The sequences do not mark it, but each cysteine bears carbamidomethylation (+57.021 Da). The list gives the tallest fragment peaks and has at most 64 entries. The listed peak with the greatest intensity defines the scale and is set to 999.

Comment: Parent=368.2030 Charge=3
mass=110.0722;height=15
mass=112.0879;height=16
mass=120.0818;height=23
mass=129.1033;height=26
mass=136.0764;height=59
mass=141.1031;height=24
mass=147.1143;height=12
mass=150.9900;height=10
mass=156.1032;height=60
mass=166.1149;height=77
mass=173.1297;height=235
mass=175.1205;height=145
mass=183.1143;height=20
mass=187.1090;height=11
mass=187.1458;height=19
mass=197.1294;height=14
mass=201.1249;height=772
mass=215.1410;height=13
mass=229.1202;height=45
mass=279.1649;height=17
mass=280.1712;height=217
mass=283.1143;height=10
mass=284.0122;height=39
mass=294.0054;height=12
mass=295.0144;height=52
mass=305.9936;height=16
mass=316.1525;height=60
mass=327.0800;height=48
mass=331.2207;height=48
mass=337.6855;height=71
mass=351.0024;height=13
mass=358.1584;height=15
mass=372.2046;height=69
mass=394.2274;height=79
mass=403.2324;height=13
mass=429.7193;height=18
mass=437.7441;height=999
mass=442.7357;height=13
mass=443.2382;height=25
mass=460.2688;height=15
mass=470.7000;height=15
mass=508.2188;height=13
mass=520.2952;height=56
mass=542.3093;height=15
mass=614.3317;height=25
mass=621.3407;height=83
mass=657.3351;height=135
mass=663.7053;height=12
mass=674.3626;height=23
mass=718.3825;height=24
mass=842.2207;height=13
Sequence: DISIDVERR (prob. 0.99)
Elemental formula: C45H79N15O17 | Precursor error: +8.5 ppm | Intensity explained: 71% | Taxon: Homo sapiens
Annotation:
mass=110.0722;height=15 (?)
mass=112.0879;height=16 (Imm-R-NH3)
mass=120.0818;height=23 (?)
mass=129.1033;height=26 (?)
mass=136.0764;height=59 (?)
mass=141.1031;height=24 (?)
mass=147.1143;height=12 (?)
mass=150.9900;height=10 (?)
mass=156.1032;height=60 (?)
mass=166.1149;height=77 (y2^2+)
mass=173.1297;height=235 (?)
mass=175.1205;height=145 (y1)
mass=183.1143;height=20 (?)
mass=187.1090;height=11 (?)
mass=187.1458;height=19 (?)
mass=197.1294;height=14 (?)
mass=201.1249;height=772 (a2)
mass=215.1410;height=13 (?)
mass=229.1202;height=45 (b2)
mass=279.1649;height=17 (?)
mass=280.1712;height=217 (y4^2+)
mass=283.1143;height=10 (?)
mass=284.0122;height=39 (?)
mass=294.0054;height=12 (?)
mass=295.0144;height=52 (?)
mass=305.9936;height=16 (?)
mass=316.1525;height=60 (b3)
mass=327.0800;height=48 (?)
mass=331.2207;height=48 (y2)
mass=337.6855;height=71 (y5^2+)
mass=351.0024;height=13 (?)
mass=358.1584;height=15 (?)
mass=372.2046;height=69 (?)
mass=394.2274;height=79 (y6^2+)
mass=403.2324;height=13 (?)
mass=429.7193;height=18 (?)
mass=437.7441;height=999 (y7^2+)
mass=442.7357;height=13 (?)
mass=443.2382;height=25 (y3-NH3)
mass=460.2688;height=15 (y3)
mass=470.7000;height=15 (?)
mass=508.2188;height=13 (?)
mass=520.2952;height=56 (?)
mass=542.3093;height=15 (y4-NH3)
mass=614.3317;height=25 (?)
mass=621.3407;height=83 (?)
mass=657.3351;height=135 (y5-NH3)
mass=663.7053;height=12 (?)
mass=674.3626;height=23 (y5)
mass=718.3825;height=24 (?)
mass=842.2207;height=13 (?)

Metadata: Species: Homo sapiens. Proteolysis: trypsin. Precursors were fragmented using HCD.